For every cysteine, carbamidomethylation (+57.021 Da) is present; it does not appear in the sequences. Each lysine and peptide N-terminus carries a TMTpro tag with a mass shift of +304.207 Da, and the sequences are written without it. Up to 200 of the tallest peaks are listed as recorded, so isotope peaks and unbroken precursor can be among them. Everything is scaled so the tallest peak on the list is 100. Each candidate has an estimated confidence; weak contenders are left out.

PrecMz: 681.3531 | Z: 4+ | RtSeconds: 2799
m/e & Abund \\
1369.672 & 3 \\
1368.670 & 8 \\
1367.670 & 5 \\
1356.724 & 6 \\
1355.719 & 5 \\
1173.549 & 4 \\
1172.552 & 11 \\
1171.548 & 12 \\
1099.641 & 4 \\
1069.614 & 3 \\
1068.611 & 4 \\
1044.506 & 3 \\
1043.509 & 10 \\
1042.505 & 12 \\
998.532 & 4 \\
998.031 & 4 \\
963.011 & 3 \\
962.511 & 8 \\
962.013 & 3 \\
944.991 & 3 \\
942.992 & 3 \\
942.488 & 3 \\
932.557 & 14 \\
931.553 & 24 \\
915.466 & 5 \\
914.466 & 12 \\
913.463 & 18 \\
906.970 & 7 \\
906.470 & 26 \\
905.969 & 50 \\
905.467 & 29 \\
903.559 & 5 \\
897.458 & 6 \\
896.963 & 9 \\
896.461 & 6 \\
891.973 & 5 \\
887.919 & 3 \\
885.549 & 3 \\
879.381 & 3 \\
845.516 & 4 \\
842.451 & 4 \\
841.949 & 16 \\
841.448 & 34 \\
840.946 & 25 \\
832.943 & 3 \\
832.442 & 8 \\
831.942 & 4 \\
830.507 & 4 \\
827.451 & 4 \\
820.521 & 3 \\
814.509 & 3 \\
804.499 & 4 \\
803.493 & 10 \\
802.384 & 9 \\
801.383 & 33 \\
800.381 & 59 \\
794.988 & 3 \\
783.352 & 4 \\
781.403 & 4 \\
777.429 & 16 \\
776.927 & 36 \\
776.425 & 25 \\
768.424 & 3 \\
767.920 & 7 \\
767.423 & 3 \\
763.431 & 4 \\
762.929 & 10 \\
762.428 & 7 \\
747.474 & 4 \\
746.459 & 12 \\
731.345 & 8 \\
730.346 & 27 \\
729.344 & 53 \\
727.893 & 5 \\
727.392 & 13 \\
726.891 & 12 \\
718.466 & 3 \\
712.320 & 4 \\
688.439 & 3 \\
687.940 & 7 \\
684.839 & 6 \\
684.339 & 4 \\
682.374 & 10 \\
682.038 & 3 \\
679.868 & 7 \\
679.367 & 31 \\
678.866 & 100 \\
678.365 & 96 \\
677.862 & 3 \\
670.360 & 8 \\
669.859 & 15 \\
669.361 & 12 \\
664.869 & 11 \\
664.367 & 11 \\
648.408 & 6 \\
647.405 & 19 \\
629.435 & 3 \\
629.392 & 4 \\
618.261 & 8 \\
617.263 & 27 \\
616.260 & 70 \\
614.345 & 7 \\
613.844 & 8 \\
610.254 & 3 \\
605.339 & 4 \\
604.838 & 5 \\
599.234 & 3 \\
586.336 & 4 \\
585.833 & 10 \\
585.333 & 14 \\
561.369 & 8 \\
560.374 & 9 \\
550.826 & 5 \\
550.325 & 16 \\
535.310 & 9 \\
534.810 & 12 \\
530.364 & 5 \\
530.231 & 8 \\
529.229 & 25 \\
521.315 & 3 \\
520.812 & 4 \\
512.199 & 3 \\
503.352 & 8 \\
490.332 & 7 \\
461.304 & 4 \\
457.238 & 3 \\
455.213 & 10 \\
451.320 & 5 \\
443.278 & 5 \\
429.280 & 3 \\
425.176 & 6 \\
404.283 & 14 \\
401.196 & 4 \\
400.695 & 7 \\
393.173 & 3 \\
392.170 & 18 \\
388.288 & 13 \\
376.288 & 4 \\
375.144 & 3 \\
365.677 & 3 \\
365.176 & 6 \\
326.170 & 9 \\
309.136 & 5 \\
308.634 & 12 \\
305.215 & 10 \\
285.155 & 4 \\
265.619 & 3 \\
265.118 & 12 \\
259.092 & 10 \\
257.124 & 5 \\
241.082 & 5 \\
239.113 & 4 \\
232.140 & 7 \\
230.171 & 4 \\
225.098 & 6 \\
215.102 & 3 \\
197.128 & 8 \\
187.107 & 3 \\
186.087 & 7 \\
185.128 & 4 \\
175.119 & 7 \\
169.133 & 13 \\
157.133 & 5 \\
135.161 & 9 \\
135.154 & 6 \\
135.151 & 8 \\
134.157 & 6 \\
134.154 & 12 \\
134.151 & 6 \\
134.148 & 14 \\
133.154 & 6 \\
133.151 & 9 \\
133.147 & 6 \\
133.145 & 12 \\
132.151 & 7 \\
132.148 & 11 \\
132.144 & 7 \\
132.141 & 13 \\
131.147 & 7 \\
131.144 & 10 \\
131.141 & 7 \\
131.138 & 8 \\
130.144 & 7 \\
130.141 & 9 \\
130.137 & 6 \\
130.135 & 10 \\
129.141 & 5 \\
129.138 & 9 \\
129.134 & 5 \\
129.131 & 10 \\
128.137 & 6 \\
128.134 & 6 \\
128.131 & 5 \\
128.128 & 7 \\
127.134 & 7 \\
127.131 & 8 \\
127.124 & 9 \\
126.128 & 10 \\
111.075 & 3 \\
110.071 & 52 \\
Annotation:
y1 175.119
y2 232.140
y3 392.170
y4 529.229
y4(2+) 265.118
y5 616.260
y5(2+) 308.634
y6 729.344
y6(2+) 365.176
y7 800.381
y7(2+) 400.695
y8 913.463
y8(2+) 457.238
y9 1042.505
y10 1171.548
y12 1367.670
y12(2+) 684.339
b1 404.283
b2 503.352
b3 560.374
b4 647.405
b6 803.493
b7 931.553
b8 1068.611
b8(2+) 534.810
b9(2+) 585.333
b10(2+) 613.844
b11 1355.719
b11(2+) 678.365
b12(2+) 726.891
b13(2+) 776.425
b14(2+) 840.946
b15(2+) 905.467
b16(2+) 962.013
y3-17 375.144
y4-17 512.199
y5-17 599.234
y6-17 712.320
y7-17 783.352
y16-17(2+) 887.919
b4-18 629.392
b10-18(2+) 604.838
b11-18(2+) 669.361
b13-18(2+) 767.423
b14-18(2+) 831.942
b15-18(2+) 896.461
b15-17(2+) 896.963
a1 376.288
a7 903.559
int LA-28 157.133
int PV-28 169.133
int LA 185.128
int GQ 186.087
int SV 187.107
int PV 197.128
int SH 225.098
int HT 239.113
int EE-18 241.082
int EE 259.092
int VGQ 285.155
int EPV 326.170
int HTGE 425.176
int EPVE 455.213
Imm-H 110.071
tag ion 305.215
tag reporter 126.128
tag reporter 127.124
tag reporter 127.131
tag reporter 127.134
tag reporter 128.128
tag reporter 128.131
tag reporter 128.134
tag reporter 128.137
tag reporter 129.131
tag reporter 129.134
tag reporter 129.138
tag reporter 129.141
tag reporter 130.135
tag reporter 130.137
tag reporter 130.141
tag reporter 130.144
tag reporter 131.138
tag reporter 131.141
tag reporter 131.144
tag reporter 131.147
tag reporter 132.141
tag reporter 132.144
tag reporter 132.148
tag reporter 132.151
tag reporter 133.145
tag reporter 133.147
tag reporter 133.151
tag reporter 133.154
tag reporter 134.148
tag reporter 134.151
tag reporter 134.154
tag reporter 134.157
tag reporter 135.151
tag reporter 135.154
tag reporter 135.161
Imm-H 13C 111.075
y4(2+) 13C 265.619
y5(2+) 13C 309.136
y6(2+) 13C 365.677
y3 13C 393.173
y7(2+) 13C 401.196
y4 13C 530.231
b8(2+) 13C 535.310
b9(2+) 13C 585.833
b9(2+) 13C2 586.336
b10-18(2+) 13C 605.339
b10(2+) 13C 614.345
y5 13C 617.263
y5 13C2 618.261
b4 13C 648.408
b11-18(2+) 13C 669.859
b11-18(2+) 13C2 670.360
b11(2+) 13C 678.866
b11(2+) 13C2 679.367
b11(2+) 13C3 679.868
y12(2+) 13C 684.839
b12(2+) 13C 727.392
b12(2+) 13C2 727.893
y6 13C 730.346
y6 13C2 731.345
b13(2+) 13C 776.927
b13(2+) 13C2 777.429
y7 13C 801.383
y7 13C2 802.384
b6 13C 804.499
b14-18(2+) 13C 832.442
b14-18(2+) 13C2 832.943
b14(2+) 13C 841.448
b14(2+) 13C2 841.949
b14(2+) 13C3 842.451
b15-17(2+) 13C 897.458
b15(2+) 13C 905.969
b15(2+) 13C2 906.470
b15(2+) 13C3 906.970
y8 13C 914.466
y8 13C2 915.466
b7 13C 932.557
y9 13C 1043.509
y9 13C2 1044.506
b8 13C 1069.614
y10 13C 1172.552
y10 13C2 1173.549
b11 13C 1356.724
y12 13C 1368.670
y12 13C2 1369.672
Leading candidate: VVGSVGQHTGEPVEELALSHCGR, 99%
PTMs: only the fixed ones | Formula: C109[13C]7H189N33[15N]2O38S | Intensity explained: 87% | Bonds covered: 21 of 22 | From protein: WD repeat-containing protein 55 (WDR55, Q9H6Y2) | Location: 286-308 | Species: Homo sapiens | Measured neutral mass: 2721.383 Da | Order taken from the database: V5-G6

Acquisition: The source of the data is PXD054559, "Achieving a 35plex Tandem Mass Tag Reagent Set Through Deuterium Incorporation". The sample analysed here came from Homo sapiens. Sample conditions: material: cells. Protease for the digest: trypsin. MS2 fragmentation method: HCD.